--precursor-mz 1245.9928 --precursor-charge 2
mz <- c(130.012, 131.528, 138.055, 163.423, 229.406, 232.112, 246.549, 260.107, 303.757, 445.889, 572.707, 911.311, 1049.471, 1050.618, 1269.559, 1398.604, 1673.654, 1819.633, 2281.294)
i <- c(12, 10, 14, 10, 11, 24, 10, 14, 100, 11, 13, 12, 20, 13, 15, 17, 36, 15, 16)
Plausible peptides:
1. C[+57.0215]VNGQC[+57.0215]VC[+57.0215]DEGYTGEDC[+57.0215]AQLR (fairly high, 90%)
Modifications: carbamidomethylation on C1, carbamidomethylation on C6, carbamidomethylation on C8 and carbamidomethylation on C17
Molecular formula: C96H151N31O39S4
Calculated monoisotopic mass: 2489.9668 Da
Bonds covered: 5 of 20
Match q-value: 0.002
What each peak is: 232.112: a2, 260.107: b2, 1049.471: y9, 1269.559: y11, 1398.604: y12, 1673.654: y14

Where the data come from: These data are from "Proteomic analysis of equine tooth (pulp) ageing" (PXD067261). Organism of origin: Equus caballus. Experimental condition: material: dental pulp of cheek tooth; extract: guanidine hydrochloride extract. Enzyme used for proteolysis: trypsin. Mass spectrometer used: Q Exactive HF.